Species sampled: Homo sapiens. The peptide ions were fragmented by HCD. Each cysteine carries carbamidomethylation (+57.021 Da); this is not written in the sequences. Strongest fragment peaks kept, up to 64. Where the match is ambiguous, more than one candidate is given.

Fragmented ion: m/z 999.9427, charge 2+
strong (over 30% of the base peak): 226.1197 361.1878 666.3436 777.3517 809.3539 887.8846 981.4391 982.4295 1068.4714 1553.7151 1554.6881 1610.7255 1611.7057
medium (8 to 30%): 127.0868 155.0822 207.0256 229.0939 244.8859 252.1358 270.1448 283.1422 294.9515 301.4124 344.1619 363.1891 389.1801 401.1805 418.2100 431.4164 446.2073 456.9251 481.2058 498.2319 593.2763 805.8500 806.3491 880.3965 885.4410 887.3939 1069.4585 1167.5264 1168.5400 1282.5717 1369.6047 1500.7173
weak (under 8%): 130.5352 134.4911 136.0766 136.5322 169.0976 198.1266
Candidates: {"GPAYGPSSDVSTASETESEK": 0.90}
Monoisotopic mass: 1997.8702 Da; Protein: RNA-binding protein FXR2 (FXR2, P51116); Protein's organism: Homo sapiens; Residues whose order the peaks leave open: G1-P2, P6-S7, S14-E15, T16-E17, S18-K20
Peak assignments:
363.1891  y_3+ +SEK
593.2763  y_5+ +TE
809.3539  y_7+ +SE
880.3965  y_8+ +A
981.4391  y_9+ +T
1068.4714  y_10+ +S
1167.5264  y_11+ +V
1282.5717  y_12+ +D
1369.6047  y_13+ +S
777.3517  y_15++ +PS
1610.7255  y_16+ +G
805.8500  y_16++
887.3939  y_17++ +Y
155.0822  b_2+ +GP
226.1197  b_3+ +A
389.1801  b_4+ +Y
446.2073  b_5+ +G
127.0868  a_2+
198.1266  a_3+
361.1878  a_4+
418.2100  a_5+
169.0976  int PA
136.0766  imm(Y)
806.3491  y_16++ 13C
1168.5400  y_11+ 13C